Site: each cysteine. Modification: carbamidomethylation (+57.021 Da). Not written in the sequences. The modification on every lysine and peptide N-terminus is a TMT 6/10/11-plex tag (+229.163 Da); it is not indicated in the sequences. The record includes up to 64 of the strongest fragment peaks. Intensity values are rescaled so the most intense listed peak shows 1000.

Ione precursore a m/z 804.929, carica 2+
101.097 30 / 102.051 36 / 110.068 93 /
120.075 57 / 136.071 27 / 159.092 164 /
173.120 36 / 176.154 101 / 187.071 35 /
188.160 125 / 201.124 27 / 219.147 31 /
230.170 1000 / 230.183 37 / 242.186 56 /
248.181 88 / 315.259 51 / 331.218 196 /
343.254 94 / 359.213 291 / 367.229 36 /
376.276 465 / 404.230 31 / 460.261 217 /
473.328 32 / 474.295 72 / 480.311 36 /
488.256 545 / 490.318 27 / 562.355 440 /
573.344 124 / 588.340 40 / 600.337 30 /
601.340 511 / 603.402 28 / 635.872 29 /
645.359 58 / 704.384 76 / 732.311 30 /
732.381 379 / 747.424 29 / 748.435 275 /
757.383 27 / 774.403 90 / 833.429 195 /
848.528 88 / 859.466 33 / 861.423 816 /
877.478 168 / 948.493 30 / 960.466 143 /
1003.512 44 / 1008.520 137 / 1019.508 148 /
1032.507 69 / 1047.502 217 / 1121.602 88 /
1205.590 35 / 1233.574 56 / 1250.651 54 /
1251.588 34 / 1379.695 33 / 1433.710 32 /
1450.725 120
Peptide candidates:
1. EELMEWWK, probability 99%
Chemical formula: C70[13C]8H115N13[15N]2O19S
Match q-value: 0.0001
Protein match: Carboxypeptidase E (CPE, P16870)
Taxon: Homo sapiens
Neutral mass: 1607.843 Da
Assigned peaks:
101.097 30 [unassigned] / 102.051 36 [unassigned] / 110.068 93 [unassigned] /
120.075 57 [unassigned] / 136.071 27 [unassigned] / 159.092 164 [imm W] /
173.120 36 [unassigned] / 176.154 101 [unassigned] / 187.071 35 [unassigned] /
188.160 125 [unassigned] / 201.124 27 [unassigned] / 219.147 31 [unassigned] /
230.170 1000 [whole tag] / 230.183 37 [unassigned] / 242.186 56 [unassigned] /
248.181 88 [unassigned] / 315.259 51 [unassigned] / 331.218 196 [a1+] /
343.254 94 [unassigned] / 359.213 291 [b1+] / 367.229 36 [unassigned] /
376.276 465 [y1+] / 404.230 31 [unassigned] / 460.261 217 [a2+] /
473.328 32 [unassigned] / 474.295 72 [unassigned] / 480.311 36 [unassigned] /
488.256 545 [b2+] / 490.318 27 [unassigned] / 562.355 440 [y2+] /
573.344 124 [a3+] / 588.340 40 [unassigned] / 600.337 30 [unassigned] /
601.340 511 [b3+] / 603.402 28 [unassigned] / 635.872 29 [unassigned] /
645.359 58 [unassigned] / 704.384 76 [a4+] / 732.311 30 [unassigned] /
732.381 379 [b4+] / 747.424 29 [unassigned] / 748.435 275 [y3+] /
757.383 27 [unassigned] / 774.403 90 [unassigned] / 833.429 195 [a5+] /
848.528 88 [unassigned] / 859.466 33 [y4-H2O+] / 861.423 816 [b5+] /
877.478 168 [y4+] / 948.493 30 [unassigned] / 960.466 143 [unassigned] /
1003.512 44 [unassigned] / 1008.520 137 [y5+] / 1019.508 148 [a6+] /
1032.507 69 [unassigned] / 1047.502 217 [b6+] / 1121.602 88 [y6+] /
1205.590 35 [a7+] / 1233.574 56 [b7+] / 1250.651 54 [y7+] /
1251.588 34 [unassigned] / 1379.695 33 [unassigned] / 1433.710 32 [unassigned] /
1450.725 120 [unassigned]

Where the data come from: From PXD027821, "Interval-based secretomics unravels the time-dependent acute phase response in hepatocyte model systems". This one is from Homo sapiens. Proteins were digested with trypsin. The data come from Q Exactive.